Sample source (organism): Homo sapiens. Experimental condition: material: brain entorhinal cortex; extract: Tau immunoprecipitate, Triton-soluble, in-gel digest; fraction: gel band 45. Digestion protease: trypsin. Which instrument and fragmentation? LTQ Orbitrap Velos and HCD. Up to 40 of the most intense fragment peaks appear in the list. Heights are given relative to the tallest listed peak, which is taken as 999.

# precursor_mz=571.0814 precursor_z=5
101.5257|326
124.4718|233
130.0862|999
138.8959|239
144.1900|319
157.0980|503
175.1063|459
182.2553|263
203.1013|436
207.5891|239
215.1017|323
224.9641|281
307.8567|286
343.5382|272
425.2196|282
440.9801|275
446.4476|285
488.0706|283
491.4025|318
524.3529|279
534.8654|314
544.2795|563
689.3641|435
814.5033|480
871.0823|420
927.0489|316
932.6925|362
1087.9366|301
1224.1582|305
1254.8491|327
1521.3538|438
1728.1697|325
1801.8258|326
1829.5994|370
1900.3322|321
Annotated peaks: no ion series assigned
Candidate: unidentified